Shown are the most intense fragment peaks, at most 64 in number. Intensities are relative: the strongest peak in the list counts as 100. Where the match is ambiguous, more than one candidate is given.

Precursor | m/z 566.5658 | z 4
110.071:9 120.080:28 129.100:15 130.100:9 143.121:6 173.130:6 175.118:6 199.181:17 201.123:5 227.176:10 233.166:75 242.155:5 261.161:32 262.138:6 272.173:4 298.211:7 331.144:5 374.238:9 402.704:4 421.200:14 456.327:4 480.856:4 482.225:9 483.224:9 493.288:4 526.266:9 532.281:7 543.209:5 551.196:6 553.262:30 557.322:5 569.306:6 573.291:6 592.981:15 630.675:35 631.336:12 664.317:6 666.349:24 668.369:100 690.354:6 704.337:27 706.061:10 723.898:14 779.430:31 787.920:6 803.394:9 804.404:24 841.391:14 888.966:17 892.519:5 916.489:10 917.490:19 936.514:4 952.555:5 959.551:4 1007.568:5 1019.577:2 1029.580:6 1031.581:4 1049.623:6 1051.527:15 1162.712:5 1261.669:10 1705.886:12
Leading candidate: FILLAMQGKPLPIHGDGSNVR - near certain
Chemical formula: C102H167N29O27S
Precursor error: +1.5 ppm
Matched intensity: 63%
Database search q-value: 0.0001
Order taken from the database: G8-K9, P10-L11, P12-I13, G15-D16, G17-V20
Peak assignments:
110.071: imm H
120.080: imm F
175.118: y1
199.181: internal IL-CO
227.176: internal IL
233.166: a2
261.161: b2
298.211: internal LLA
331.144: internal AMQ
374.238: b3
421.200: y8++
493.288: b9-NH3++
526.266: y10++
532.281: y5
569.306: y16+++
592.981: y17+++
630.675: y18+++
631.336: y12++
668.369: y19+++
704.337: y7
706.061: y20+++
723.898: y14++
787.920: y15++
841.391: y8
888.966: y17++
936.514: y18-H2O++
1051.527: y10
1261.669: y12
1705.886: y16

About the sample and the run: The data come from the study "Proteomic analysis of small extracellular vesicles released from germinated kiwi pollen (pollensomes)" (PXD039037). The origin of the sample is Actinidia chinensis. The sample: material: extracellular vesicles from pollen; treatment: germinated pollen; medium: germination medium (10% sucrose, boric acid, calcium nitrate). Peptides were generated by digestion with trypsin. Instrument | TripleTOF 6600.